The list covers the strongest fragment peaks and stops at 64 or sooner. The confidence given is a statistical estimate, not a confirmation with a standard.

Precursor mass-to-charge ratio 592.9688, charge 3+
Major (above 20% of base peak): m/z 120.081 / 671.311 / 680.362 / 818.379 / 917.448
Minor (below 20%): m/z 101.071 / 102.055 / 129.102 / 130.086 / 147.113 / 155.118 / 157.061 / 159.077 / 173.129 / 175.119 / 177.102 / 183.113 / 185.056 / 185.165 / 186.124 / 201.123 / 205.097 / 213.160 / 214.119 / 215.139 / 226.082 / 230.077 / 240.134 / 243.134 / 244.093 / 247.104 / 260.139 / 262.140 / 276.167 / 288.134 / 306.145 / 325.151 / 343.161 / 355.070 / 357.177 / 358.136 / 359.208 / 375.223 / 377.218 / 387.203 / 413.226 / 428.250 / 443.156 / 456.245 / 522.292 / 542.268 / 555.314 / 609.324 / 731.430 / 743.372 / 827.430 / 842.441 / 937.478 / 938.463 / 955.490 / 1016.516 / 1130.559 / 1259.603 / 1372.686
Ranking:
#1 FGTVLENVVFEEHTR	secure, 99%
Peak labels: y1 175.119; y2 276.167; y3 413.226; y4 542.268; y5 671.311; y6 818.379; y7 917.448; y8 1016.516; y9 1130.559; y10 1259.603; y11 1372.686; b2 205.097; b3 306.145; b3-H2O 288.134; b4-H2O 387.203; b7-H2O 743.372; b8-H2O 842.441; a2 177.102; int. GT 159.077; int. TV-CO 173.129; int. TV-H2O 183.113; int. VL-CO 185.165; int. NV-CO 186.124; int. TV 201.123; int. VL 213.160; int. NV 214.119; int. LE-CO 215.139; int. EN-H2O 226.082; int. LE 243.134; int. EN 244.093; int. ENV-H2O 325.151; int. ENV 343.161; int. LEN 357.177; int. VLEN 456.245; E immonium 102.055; F immonium 120.081

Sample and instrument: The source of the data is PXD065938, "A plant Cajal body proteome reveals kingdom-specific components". Sample species: Nicotiana benthamiana. Experimental condition: material: leaf; extract: streptavidin-enriched biotinylated proteins; treatment: biotin labelling; method: Q Exactive HF, top7; pooled peak list. Digested with trypsin. The peak lists were processed by MaxQuant, which moves fragments of known charge to their 1+ m/z.